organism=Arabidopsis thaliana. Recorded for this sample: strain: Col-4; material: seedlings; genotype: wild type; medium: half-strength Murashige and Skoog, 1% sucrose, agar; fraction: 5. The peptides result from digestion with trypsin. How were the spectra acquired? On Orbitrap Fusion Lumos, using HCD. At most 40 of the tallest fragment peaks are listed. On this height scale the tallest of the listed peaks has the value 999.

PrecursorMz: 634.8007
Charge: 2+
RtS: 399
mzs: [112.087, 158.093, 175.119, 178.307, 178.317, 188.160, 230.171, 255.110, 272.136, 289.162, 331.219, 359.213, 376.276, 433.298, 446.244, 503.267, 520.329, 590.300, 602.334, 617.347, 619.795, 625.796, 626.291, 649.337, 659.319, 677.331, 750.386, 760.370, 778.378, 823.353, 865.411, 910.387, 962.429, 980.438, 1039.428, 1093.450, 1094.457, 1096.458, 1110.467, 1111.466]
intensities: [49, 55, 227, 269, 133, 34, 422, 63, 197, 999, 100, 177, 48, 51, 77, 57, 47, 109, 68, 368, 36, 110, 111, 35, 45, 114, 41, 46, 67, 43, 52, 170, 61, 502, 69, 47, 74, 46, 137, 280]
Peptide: (tmt)-ESGSSTSDNR
Confidence: 0.99
Also possible: -
Calculated monoisotopic mass: 1267.5843 Da
Intensity explained: 69%
Backbone bonds with an ion: 9 of 9
Precursor neutral mass: 1267.587 Da
Stretches of unproven order: none
Assignments:
289.162	y(2)
980.438	b(8)
230.171	cleaved tag
175.119	y(1)
272.136	y(2)-NH3
359.213	b(1)
910.387	y(9)
677.331	b(5)
626.291	precursor-NH3++
625.796	precursor-H2O++
590.300	b(4)
331.219	a(1)
446.244	b(2)
778.378	b(6)
962.429	b(8)-H2O
503.267	b(3)
158.093	y(1)-NH3
865.411	b(7)
112.087	imm. R-NH3
760.370	b(6)-H2O
659.319	b(5)-H2O
823.353	y(8)
750.386	a(6)
649.337	a(5)